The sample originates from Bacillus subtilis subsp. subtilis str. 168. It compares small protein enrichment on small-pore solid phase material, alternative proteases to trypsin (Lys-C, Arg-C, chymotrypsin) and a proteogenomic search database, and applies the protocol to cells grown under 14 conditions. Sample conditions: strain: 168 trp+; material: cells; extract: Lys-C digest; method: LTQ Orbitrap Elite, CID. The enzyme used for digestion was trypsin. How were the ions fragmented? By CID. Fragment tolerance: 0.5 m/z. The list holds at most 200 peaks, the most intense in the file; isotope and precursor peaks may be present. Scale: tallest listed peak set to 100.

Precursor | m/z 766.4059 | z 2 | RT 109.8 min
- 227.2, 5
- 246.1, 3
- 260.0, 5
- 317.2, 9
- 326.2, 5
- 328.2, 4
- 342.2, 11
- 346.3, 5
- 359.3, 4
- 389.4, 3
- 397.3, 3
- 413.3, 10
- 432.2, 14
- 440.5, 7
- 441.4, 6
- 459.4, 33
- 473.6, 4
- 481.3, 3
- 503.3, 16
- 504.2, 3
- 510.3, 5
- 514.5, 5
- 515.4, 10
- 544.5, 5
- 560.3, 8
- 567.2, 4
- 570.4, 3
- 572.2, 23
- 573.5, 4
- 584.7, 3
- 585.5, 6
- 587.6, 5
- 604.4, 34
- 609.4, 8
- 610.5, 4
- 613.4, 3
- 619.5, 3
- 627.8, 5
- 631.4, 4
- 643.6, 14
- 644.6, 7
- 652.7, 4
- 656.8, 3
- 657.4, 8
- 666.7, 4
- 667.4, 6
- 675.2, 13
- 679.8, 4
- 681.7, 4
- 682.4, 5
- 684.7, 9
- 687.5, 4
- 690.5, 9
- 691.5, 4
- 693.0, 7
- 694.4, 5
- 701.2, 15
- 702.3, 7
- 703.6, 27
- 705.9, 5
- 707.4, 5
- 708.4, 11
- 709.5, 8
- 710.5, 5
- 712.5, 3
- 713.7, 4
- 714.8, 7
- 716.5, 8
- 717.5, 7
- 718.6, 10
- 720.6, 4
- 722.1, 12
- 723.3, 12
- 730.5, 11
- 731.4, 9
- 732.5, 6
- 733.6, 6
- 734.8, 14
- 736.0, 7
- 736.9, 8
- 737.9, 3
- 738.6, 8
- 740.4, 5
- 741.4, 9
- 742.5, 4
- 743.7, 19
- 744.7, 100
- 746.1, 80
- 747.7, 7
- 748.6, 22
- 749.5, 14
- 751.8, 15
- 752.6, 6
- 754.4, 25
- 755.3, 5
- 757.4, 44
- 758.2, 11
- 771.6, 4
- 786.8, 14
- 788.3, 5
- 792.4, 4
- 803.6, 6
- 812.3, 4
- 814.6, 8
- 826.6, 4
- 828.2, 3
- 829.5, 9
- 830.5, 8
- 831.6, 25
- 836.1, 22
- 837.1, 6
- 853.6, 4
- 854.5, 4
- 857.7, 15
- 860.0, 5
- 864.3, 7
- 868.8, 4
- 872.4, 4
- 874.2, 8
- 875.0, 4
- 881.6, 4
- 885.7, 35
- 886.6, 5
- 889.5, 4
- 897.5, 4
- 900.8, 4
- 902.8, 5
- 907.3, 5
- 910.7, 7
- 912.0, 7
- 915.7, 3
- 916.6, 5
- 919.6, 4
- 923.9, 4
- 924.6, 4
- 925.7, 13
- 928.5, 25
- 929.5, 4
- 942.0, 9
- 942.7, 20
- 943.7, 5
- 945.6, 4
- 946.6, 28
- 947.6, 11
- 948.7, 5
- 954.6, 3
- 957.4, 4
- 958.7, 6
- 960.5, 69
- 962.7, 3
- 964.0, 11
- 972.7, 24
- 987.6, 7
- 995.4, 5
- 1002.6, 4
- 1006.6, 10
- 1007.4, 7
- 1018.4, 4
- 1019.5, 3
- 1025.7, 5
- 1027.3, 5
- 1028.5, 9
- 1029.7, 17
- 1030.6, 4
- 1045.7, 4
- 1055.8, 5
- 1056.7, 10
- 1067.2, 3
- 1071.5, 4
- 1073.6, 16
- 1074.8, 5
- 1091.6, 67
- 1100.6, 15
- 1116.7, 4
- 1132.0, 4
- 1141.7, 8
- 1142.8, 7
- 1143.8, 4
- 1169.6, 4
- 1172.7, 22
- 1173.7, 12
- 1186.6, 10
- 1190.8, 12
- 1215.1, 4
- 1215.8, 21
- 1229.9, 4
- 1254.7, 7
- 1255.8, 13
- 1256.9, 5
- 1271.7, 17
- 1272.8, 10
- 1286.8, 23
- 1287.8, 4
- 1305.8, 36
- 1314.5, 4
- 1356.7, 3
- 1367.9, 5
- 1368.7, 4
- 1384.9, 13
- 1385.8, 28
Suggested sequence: ILDVMEQVTADGIK
ID confidence: 99%
Modifications: none
Formula: C66H114N16O23S
Calculated monoisotopic mass: 1530.7963 Da
Precursor error: +0.6 ppm
Share of listed intensity explained: 28%
Cleavages seen: 11 of 13
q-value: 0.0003
Neutral mass: 1530.797 Da
Order not fixed by the main ion series: G12-I13
Matched peaks:
mz,ion
960.5,y9
1091.6,y10
757.4,p-H2O^2+
1305.8,y12
604.4,y6
1385.8,b13
703.6,y7
928.5,b8
831.6,y8
1172.7,y11-H2O
1215.8,b11
1029.7,b9
1073.6,y10-H2O
503.3,y5
1100.6,b10
432.2,y4
1190.8,y11
1173.7,y11-H2O isotope
342.2,b3
413.3,a4
317.2,y3
829.5,b7
1254.7,b12-H2O
227.2,b2
1074.8,y10-H2O isotope
1367.9,b13-H2O
929.5,b8 isotope
1030.6,b9 isotope
504.2,y5 isotope